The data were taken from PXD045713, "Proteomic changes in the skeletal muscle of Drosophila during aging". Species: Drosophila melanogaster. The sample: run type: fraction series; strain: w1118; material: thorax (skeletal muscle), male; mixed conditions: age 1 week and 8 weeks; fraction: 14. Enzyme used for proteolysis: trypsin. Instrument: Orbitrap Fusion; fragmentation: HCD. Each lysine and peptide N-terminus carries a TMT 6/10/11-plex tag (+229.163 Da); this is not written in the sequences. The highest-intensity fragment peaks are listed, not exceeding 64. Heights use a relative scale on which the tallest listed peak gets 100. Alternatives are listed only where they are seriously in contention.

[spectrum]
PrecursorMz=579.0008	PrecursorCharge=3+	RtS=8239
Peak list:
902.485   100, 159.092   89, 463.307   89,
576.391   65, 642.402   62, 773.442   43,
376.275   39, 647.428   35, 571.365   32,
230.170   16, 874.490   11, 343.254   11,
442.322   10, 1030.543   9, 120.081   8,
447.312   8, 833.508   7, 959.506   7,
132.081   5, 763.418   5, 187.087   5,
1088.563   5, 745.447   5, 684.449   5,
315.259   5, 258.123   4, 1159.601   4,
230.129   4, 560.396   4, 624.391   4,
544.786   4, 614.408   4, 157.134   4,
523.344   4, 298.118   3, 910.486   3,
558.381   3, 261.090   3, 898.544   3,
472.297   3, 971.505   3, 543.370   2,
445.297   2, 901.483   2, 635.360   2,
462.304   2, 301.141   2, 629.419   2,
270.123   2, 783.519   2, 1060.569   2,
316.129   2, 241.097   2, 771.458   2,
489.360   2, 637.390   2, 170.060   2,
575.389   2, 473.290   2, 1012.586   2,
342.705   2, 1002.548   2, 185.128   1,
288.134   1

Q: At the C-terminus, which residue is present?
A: Lysine, symbol K.

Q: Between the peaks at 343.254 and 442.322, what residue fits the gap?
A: The peaks are 99.068 apart, matching valine (V) with residue mass 99.068.

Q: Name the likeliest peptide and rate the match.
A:
1. IVEAMEWALSK, firm, 99%

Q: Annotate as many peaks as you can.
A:
m/z 157.134: internal AL-CO
m/z 159.092: W immonium
m/z 185.128: internal AL
m/z 230.129: internal WA-CO
m/z 230.170: tag ion
m/z 258.123: internal WA
m/z 261.090: internal ME
m/z 288.134: internal EW-CO
m/z 298.118: internal EW-H2O
m/z 315.259: a1
m/z 316.129: internal EW
m/z 343.254: b1
m/z 376.275: y1
m/z 442.322: b2
m/z 445.297: y2-H2O
m/z 463.307: y2
m/z 543.370: a3
m/z 558.381: y3-H2O
m/z 571.365: b3
m/z 576.391: y3
m/z 614.408: a4
m/z 624.391: b4-H2O
m/z 629.419: y4-H2O
m/z 642.402: b4
m/z 647.428: y4
m/z 745.447: a5
m/z 773.442: b5
m/z 833.508: y5
m/z 874.490: a6
m/z 902.485: b6
m/z 1060.569: a7
m/z 1088.563: b7
m/z 1159.601: b8